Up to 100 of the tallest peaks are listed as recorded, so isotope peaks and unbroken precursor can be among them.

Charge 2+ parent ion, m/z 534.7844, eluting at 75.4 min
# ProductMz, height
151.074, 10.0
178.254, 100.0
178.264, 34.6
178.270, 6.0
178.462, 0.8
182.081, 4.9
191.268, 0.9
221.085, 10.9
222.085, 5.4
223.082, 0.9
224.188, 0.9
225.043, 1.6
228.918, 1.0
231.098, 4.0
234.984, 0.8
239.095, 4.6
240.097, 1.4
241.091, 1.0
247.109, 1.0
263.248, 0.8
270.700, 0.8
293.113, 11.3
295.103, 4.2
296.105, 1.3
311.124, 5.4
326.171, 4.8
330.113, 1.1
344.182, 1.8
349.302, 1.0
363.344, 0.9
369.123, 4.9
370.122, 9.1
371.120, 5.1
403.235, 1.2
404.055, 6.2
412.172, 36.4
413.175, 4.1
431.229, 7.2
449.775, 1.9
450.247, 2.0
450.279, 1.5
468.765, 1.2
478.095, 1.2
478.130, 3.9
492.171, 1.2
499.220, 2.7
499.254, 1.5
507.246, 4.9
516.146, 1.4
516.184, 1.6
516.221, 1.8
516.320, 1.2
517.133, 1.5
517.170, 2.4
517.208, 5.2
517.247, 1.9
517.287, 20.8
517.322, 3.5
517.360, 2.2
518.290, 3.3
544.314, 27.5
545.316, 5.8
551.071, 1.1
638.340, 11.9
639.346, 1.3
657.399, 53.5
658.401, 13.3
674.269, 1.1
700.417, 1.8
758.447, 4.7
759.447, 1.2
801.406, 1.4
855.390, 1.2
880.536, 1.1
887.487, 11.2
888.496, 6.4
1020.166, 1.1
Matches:
* GPIYIITEY 99%
Molecular formula: C52H77N9O15 | Mass error: +0.3 ppm | Matched intensity: 43% | Cleavages seen: 6 of 8
Labelled peaks:
182.08: y1
293.11: y2-H2O
311.12: y2
326.17: int ITE-H2O
344.18: int ITE
403.24: a4
412.17: y3
413.18: y3 13C
431.23: b4
507.25: y4-H2O
516.32: a5
544.31: b5
545.32: b5 13C
638.34: y5
639.35: y5 13C
657.40: b6
658.40: b6 13C
758.45: b7
759.45: b7 13C
801.41: y6
887.49: b8
888.50: b8 13C

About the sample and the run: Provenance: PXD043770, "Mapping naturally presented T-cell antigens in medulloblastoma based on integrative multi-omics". Organism(s): Homo sapiens. The sample: material: brain tumor tissue; clinical group: medulloblastoma; extract: HLA class I immunoprecipitation (W6/32). Enzyme: none (no digestion step). Fragmentation: CID; instrument: Orbitrap Fusion Lumos.